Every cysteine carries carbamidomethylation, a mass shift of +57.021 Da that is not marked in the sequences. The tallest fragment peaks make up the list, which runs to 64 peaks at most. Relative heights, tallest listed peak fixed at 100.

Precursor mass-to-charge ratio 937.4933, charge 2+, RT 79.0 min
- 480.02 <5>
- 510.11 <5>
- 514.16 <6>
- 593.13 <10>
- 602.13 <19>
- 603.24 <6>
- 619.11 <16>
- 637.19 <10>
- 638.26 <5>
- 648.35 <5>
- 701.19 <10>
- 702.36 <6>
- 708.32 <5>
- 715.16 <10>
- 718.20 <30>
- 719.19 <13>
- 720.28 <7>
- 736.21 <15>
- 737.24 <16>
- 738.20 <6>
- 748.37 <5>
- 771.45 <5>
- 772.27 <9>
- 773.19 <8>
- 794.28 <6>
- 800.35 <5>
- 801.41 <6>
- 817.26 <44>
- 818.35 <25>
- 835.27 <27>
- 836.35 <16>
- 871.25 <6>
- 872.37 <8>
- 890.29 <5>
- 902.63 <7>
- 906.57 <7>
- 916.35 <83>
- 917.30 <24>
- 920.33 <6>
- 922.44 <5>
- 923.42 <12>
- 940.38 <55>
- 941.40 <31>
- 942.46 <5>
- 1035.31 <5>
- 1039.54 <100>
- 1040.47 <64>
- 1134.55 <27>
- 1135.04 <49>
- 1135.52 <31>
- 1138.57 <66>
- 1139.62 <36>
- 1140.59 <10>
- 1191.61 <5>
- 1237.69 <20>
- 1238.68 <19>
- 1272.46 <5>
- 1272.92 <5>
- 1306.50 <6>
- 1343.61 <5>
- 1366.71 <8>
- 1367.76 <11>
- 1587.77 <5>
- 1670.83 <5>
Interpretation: TWGYEVVVPAAVAQQAGK
Assignment confidence: confident, 99%
Modified residues: none
Formula: C86H132N22O25
Monoisotopic mass: 1872.9734 Da
Mass error: -0.7 ppm
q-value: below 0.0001
Ion assignments:
602.13	y(6)
701.19	y(7)
772.27	y(8)
940.38	y(10)
1039.54	y(11)
1138.57	y(12)
1237.69	y(13)
1366.71	y(14)
637.19	b(5)
736.21	b(6)
835.27	b(7)
1272.46	b(12)
1343.61	b(13)
1670.83	b(16)
514.16	y(5)-NH3
922.44	y(10)-H2O
923.42	y(10)-NH3
619.11	b(5)-H2O
718.20	b(6)-H2O
817.26	b(7)-H2O
916.35	b(8)-H2O
480.02	a(4)
708.32	a(6)
603.24	y(6) M+1
638.26	b(5) M+1
719.19	b(6)-H2O M+1
818.35	b(7)-H2O M+1
836.35	b(7) M+1
917.30	b(8)-H2O M+1
941.40	y(10) M+1
1040.47	y(11) M+1
1139.62	y(12) M+1
1238.68	y(13) M+1

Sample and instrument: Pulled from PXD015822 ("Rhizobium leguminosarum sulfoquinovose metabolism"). Sample from Rhizobium cf. leguminosarum. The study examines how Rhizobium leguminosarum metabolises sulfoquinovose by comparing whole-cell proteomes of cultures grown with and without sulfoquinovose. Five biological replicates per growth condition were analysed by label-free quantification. Sample details: material: whole cell lysate; treatment: sulfoquinovose. Proteolytic enzyme: trypsin. MS instrument: LTQ Orbitrap Elite | fragmentation: CID. Fragments were measured at unit resolution, so match them within 0.5 m/z.